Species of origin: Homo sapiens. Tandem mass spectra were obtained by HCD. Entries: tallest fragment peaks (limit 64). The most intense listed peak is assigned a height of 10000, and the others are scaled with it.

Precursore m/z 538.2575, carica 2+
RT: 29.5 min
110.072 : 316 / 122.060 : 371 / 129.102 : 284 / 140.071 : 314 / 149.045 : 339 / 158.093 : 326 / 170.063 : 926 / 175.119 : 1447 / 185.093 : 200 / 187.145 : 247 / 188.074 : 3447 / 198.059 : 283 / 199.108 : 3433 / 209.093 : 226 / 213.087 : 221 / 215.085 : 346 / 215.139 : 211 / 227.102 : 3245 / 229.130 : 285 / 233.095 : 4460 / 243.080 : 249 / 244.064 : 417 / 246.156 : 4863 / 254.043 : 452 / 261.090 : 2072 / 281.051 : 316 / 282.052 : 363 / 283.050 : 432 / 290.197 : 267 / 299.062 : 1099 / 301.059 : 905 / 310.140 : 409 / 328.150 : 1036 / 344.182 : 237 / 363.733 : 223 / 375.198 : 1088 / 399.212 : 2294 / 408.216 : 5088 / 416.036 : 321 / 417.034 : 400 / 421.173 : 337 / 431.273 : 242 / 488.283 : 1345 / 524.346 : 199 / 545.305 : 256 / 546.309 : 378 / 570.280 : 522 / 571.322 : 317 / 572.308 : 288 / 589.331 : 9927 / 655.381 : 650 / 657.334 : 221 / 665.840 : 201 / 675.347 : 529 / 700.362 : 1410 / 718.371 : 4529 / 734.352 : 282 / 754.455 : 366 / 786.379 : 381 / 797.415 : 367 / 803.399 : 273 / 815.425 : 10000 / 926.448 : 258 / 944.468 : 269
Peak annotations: 815.43 y7 | 589.33 y5 | 408.22 y7^2+ | 246.16 y2 | 718.37 y6 | 233.10 a2 | 199.11 internal-EP-CO | 227.10 internal-EP | 399.21 y7-H2O^2+ | 261.09 b2 | 175.12 y1 | 700.36 y6-H2O | 488.28 y4 | 375.20 y3 | 328.15 internal-PET | 570.28 internal-PETLE | 310.14 internal-PET-H2O | 797.42 y7-H2O | 158.09 y1-NH3 | 571.32 y5-H2O | 572.31 y5-NH3 | 229.13 y2-NH3 | 944.47 y8 | 243.08 b2-H2O | 187.15 internal-TL-CO | 344.18 internal-ETL | 209.09 internal-EP-H2O | 215.14 internal-TL
Ranked matches:
1) MEPETLEAR	0.99
Modified residues: none
Chemical formula: C44H74N12O17S
Mass error: -1.0 ppm
Protein: ADP-ribosylation factor-binding protein GGA1 (GGA1, Q9UJY5)
Protein positions: 5-13
Residues whose order the peaks leave open: none